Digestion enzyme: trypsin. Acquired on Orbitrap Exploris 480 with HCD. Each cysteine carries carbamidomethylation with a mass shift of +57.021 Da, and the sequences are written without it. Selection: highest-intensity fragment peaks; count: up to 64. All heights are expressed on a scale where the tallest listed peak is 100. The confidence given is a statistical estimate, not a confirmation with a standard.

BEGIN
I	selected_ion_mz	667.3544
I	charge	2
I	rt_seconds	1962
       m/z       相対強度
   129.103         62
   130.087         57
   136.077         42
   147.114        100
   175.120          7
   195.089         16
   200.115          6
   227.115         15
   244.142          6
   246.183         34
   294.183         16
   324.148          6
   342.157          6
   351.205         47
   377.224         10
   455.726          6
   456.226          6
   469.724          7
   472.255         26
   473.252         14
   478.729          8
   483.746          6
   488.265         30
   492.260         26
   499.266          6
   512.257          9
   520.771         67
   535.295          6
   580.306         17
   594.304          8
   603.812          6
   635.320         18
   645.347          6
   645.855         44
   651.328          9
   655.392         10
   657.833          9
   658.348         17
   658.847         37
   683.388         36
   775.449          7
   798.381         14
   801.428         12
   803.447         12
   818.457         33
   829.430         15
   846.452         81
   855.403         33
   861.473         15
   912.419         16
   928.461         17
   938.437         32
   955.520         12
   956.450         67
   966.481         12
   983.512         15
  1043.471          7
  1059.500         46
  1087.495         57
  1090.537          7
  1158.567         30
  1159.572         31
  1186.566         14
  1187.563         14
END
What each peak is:
ion	m/z
y1 +K	147.114
y2 +F	294.183
y3 +G	351.205
y4 +H	488.265
y5 +Y	651.328
y7 +PL	861.473
b1 +[Carbamyl]-R	200.115
b4 +ATT	473.252
b6 +PL	683.388
b7 +Y	846.452
b8 +H	983.512
b8^2	492.260
b9^2 +G	520.771
b10^2 +F	594.304
y1-H2O	129.103
y1-NH3	130.087
b4-NH3	456.226
b7-NH3	829.430
b8-NH3	966.481
b8-NH3^2	483.746
b9-NH3^2	512.257
a6	655.392
a7	818.457
a8	955.520
p-H2O^2	658.348
p-NH3^2	658.847
HG internal	195.089
HGF internal	342.157
imm Y	136.077
Assignment: [Carbamyl]-RATTPLYHGFK
Estimated confidence: 0.70